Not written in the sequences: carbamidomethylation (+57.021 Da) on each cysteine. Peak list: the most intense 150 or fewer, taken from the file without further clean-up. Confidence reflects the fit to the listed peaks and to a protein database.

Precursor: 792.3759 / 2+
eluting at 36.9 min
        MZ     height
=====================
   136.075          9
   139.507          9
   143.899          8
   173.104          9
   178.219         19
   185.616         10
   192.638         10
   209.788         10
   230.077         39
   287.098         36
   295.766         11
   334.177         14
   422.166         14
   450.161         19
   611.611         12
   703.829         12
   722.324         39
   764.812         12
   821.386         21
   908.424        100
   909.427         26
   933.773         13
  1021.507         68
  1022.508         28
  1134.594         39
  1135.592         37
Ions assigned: 722.324 y6, 821.386 y7 +V, 908.424 y8 +S, 1021.507 y9 +L, 1134.594 y10 +L, 230.077 b2 +ND, 287.098 b3 +G, 450.161 b4 +Y, 422.166 a4, 334.177 int. GYL, 136.075 imm Y, 909.427 y8 M+1, 1022.508 y9 M+1, 1135.592 y10 M+1
Sequence: NDGYLLSVCSNSVR
ID confidence: 99%
Lower-ranked matches: none close
Molecular formula: C65H106N20O24S
Calculated mass: 1582.7410 Da
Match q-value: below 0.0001
Source protein: HAD-superfamily hydrolase, subfamily IA, variant 3 (Fjoh_0350, A5FN28)
Neutral mass: 1582.737 Da

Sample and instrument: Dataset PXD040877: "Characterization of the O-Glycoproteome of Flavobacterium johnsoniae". In terms of species, the sample is from Flavobacterium johnsoniae UW101. The study characterises the O-glycoproteome of the gliding Bacteroidota bacterium Flavobacterium johnsoniae, identifying glycosylation sites and the major glycan structure. Cells were fractionated into membrane (cell envelope), soluble and culture fluid fractions. Each fraction was separated by SDS-PAGE into 12 bands and analysed. Conditions of this sample: strain: UW101; extract: SDS-PAGE gel bands, trypsin digest. Proteins were subjected to digestion with trypsin. Note that the instrument was Orbitrap Fusion Lumos.